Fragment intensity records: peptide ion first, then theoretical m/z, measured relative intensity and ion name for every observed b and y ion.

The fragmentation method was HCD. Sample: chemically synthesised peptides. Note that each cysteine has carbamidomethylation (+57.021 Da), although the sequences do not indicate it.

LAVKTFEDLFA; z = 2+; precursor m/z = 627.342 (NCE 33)
(185.128, 260) (b2), (237.123, 999) (y2), (284.197, 50) (b3), (412.292, 60) (b4), (452.742, 160) (b8++), (513.340, 80) (b5)
(660.408, 50) (b6), (789.451, 100) (b7), (904.477, 939) (b8), (970.488, 30) (y8), (1017.562, 579) (b9), (1069.556, 40) (y9)

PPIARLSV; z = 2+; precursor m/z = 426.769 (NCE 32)
(118.086, 20) (y1), (195.113, 20) (b2), (205.118, 20) (y2), (378.242, 410) (y7++), (474.303, 20) (y4), (545.341, 370) (y5)
(658.425, 360) (y6), (755.477, 999) (y7)

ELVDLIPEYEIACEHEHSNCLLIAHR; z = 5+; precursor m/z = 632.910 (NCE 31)
(175.119, 330) (y1), (243.134, 360) (b2), (312.178, 100) (y2), (342.202, 90) (b3), (383.215, 839) (y3), (457.229, 420) (b4)
(496.299, 999) (y4), (570.313, 569) (b5), (609.383, 959) (y5), (610.819, 90) (y10++), (616.286, 240) (y15+++), (653.981, 220) (y16+++)
(675.341, 220) (y11++), (683.397, 120) (b6), (722.467, 230) (y6), (743.870, 240) (y12++), (751.349, 480) (y18+++), (808.392, 80) (y13++)
(826.714, 909) (y20+++), (882.498, 80) (y7), (888.407, 410) (y14++), (909.493, 80) (b8), (923.925, 979) (y15++), (980.467, 490) (y16++)
(996.541, 80) (y8), (1044.989, 280) (y17++), (1083.573, 180) (y9), (1126.520, 629) (y18++), (1191.042, 240) (y19++), (1220.632, 120) (y10)

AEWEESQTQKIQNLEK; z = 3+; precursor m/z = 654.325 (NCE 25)
(147.113, 30) (y1), (201.087, 370) (b2), (276.155, 20) (y2), (387.166, 70) (b3), (436.764, 20) (y7++), (503.282, 30) (y4)
(516.209, 40) (b4), (551.317, 50) (y9++), (615.346, 40) (y10++), (631.341, 40) (y5), (645.251, 10) (b5), (658.862, 230) (y11++)
(723.383, 420) (y12++), (744.425, 30) (y6), (787.905, 549) (y13++), (872.520, 20) (y7), (880.944, 999) (y14++), (945.466, 20) (y15++)
(1101.626, 10) (y9)

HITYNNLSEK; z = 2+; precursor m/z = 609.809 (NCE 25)
(147.113, 40) (y1), (251.150, 569) (b2), (276.155, 30) (y2), (352.198, 40) (b3), (363.187, 50) (y3), (372.177, 10) (b6++)
(590.314, 10) (y5), (704.357, 30) (y6), (743.347, 40) (b6), (856.431, 30) (b7), (867.421, 100) (y7), (943.463, 30) (b8)
(968.468, 999) (y8), (1072.506, 50) (b9), (1081.552, 220) (y9)

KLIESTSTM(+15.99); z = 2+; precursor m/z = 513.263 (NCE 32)
(166.053, 999) (y1), (242.186, 50) (b2), (267.101, 430) (y2), (354.133, 80) (y3), (355.270, 120) (b3), (455.181, 20) (y4)
(484.313, 80) (b4), (542.213, 30) (y5), (571.345, 60) (b5), (672.393, 100) (b6), (759.425, 80) (b7), (860.472, 80) (b8)

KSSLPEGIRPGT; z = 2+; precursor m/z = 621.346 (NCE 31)
(216.134, 37) (b2), (274.140, 37) (y3), (303.166, 25) (b3), (413.725, 62) (y8++), (416.250, 100) (b4), (430.241, 25) (y4)
(484.780, 25) (b9++), (600.346, 100) (y6), (642.346, 12) (b6), (729.389, 50) (y7), (826.442, 999) (y8), (939.526, 100) (y9)
(968.552, 25) (b9), (1026.558, 175) (y10), (1113.590, 275) (y11)

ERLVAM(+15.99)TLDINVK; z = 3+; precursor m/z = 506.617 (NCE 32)
(147.113, 230) (y1), (246.181, 120) (y2), (285.174, 60) (b5++), (286.151, 60) (b2), (351.213, 20) (y6++), (358.692, 80) (b6++)
(360.224, 220) (y3), (399.235, 140) (b3), (409.215, 70) (b7++), (473.308, 290) (y4), (498.303, 440) (b4), (569.341, 949) (b5)
(588.335, 999) (y5), (701.419, 360) (y6), (716.376, 200) (b6), (802.467, 300) (y7), (817.424, 210) (b7), (949.502, 20) (y8)
(1020.539, 10) (y9)

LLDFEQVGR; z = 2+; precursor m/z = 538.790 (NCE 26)
(175.119, 20) (y1), (227.175, 260) (b2), (232.140, 70) (y2), (331.209, 40) (y3), (342.202, 140) (b3), (368.193, 10) (y6++)
(459.267, 100) (y4), (482.248, 40) (y8++), (588.310, 160) (y5), (618.313, 10) (b5), (735.378, 210) (y6), (850.405, 999) (y7)
(963.489, 130) (y8)

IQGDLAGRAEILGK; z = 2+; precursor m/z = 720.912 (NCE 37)
(147.113, 320) (y1), (204.134, 669) (y2), (242.150, 340) (b2), (317.218, 280) (y3), (414.198, 60) (b4), (430.302, 30) (y4)
(598.320, 70) (b6), (600.341, 40) (y12++), (664.370, 160) (y13++), (843.505, 170) (y8), (914.542, 330) (y9), (1011.522, 609) (b10)
(1027.626, 400) (y10), (1124.606, 360) (b11), (1142.653, 120) (y11), (1199.674, 999) (y12), (1237.690, 120) (b12), (1294.711, 60) (b13)

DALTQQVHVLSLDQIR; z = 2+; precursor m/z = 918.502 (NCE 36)
(175.119, 250) (y1), (187.071, 290) (b2), (288.203, 50) (y2), (300.155, 350) (b3), (401.203, 230) (b4), (416.262, 699) (y3)
(529.262, 60) (b5), (531.289, 100) (y4), (540.812, 70) (y9++), (644.373, 90) (y5), (657.320, 110) (b6), (731.405, 380) (y6)
(756.389, 80) (b7), (768.928, 30) (y13++), (825.470, 10) (y14++), (844.489, 759) (y7), (893.448, 110) (b8), (943.557, 539) (y8)
(992.516, 40) (b9), (1080.616, 999) (y9), (1105.600, 30) (b10), (1179.684, 410) (y10), (1307.743, 220) (y11), (1435.802, 100) (y12)
(1536.849, 90) (y13)

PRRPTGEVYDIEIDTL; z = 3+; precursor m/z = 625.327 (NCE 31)
(132.102, 90) (y1), (233.150, 210) (y2), (348.177, 20) (y3), (397.717, 30) (b7++), (447.251, 20) (b8++), (528.783, 20) (b9++)
(586.296, 549) (b10++), (642.838, 240) (b11++), (707.360, 999) (b12++), (763.902, 180) (b13++), (821.415, 549) (b14++), (871.939, 50) (b15++)